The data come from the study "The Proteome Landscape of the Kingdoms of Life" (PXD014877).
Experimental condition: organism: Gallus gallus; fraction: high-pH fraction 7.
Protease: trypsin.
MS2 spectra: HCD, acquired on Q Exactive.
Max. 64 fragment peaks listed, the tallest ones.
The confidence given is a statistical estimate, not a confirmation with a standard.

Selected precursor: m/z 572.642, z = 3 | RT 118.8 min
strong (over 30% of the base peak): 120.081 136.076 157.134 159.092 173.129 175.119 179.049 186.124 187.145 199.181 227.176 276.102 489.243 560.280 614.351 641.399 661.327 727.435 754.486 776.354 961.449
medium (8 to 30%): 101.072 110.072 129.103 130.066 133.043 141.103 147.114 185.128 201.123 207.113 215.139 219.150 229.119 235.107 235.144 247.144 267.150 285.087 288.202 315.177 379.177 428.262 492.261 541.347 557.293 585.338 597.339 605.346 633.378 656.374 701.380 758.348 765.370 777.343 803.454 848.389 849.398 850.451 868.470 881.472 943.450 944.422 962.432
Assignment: TIK(cam)LQIWDTAGQER, moderate
What each peak is: 159.092 (immonium W); 776.354 (y7+); 489.243 (y4+); 661.327 (y6+); 641.399 (b5+); 560.280 (y5+); 187.145 (a2+); 754.486 (b6+); 175.119 (y1+); 962.432 (y8+); 101.072 (immonium Q); 758.348 (y7-H2O+); 944.422 (y8-H2O+); 215.139 (b2+)